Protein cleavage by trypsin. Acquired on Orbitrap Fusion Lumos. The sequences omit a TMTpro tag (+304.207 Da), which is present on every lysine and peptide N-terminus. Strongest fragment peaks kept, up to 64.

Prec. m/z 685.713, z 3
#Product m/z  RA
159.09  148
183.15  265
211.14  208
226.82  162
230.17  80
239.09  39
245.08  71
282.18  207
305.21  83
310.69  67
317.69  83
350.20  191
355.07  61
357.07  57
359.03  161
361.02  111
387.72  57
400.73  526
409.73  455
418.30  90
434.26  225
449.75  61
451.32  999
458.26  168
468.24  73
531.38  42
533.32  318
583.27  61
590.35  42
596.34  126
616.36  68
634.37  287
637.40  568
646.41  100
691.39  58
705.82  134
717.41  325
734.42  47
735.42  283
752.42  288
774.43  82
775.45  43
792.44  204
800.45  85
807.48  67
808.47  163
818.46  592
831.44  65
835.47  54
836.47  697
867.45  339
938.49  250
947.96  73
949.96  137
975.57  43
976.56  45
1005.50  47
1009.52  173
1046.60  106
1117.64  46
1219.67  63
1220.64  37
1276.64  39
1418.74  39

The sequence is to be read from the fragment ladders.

Precursor m/z 685.713 at 3+ works out to 2054.117 Da neutral mass.

y ladder, starting at 19.018 for water plus a proton, read from the C-terminus:
y1 451.32: +432.30 = K(+304.21)
y2 637.40: +186.08 = W
y3 752.42: +115.02 = D
y4 867.45: +115.03 = D
y5 938.49: +71.04 = A
y6 1009.52: +71.03 = A
y8 1219.67: +210.15 = perhaps L/I + P (order unknown)
Last y ion to MH+: 835.45 = a gap that this step does not resolve

b ladder (N-terminus first), start = proton (1.007):
b1 434.26: +433.25 = E with the terminal +304.21
b2 533.32: +99.06 = V
b3 634.37: +101.05 = T
b4 735.42: +101.05 = T
b5 836.47: +101.05 = T
b7 1046.60: +210.13 = perhaps L/I + P (order unknown)
b8 1117.64: +71.04 = A
b 1418.74: +301.10 = perhaps D + W (order unknown)
Whole peptide (MH+, less water) minus the last b ion: 618.37 = perhaps K(+304.21) + W (order unknown)

Result: EVTTT[gap 210.13]AADDWK, incomplete where a mass is shown.

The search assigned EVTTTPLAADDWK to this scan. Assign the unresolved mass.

PL weighs 210.137, for the gap of 210.13.
The whole peptide comes to 2054.118 Da, against 2054.117 measured.

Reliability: 0.99
Explained peaks:
159.09 → W immonium
183.15 → PL-CO internal
211.14 → PL internal
282.18 → PLA internal
305.21 → cleaved tag
310.69 → y2-NH3++
434.26 → b1
451.32 → y1
468.24 → PLAAD internal
533.32 → b2
583.27 → PLAADD internal
616.36 → b3-H2O
634.37 → b3
637.40 → y2
717.41 → b4-H2O
734.42 → y3-H2O
735.42 → b4
752.42 → y3
808.47 → a5
818.46 → b5-H2O
836.47 → b5
867.45 → y4
938.49 → y5
1009.52 → y6
1046.60 → b7
1117.64 → b8
1219.67 → y8
1418.74 → b11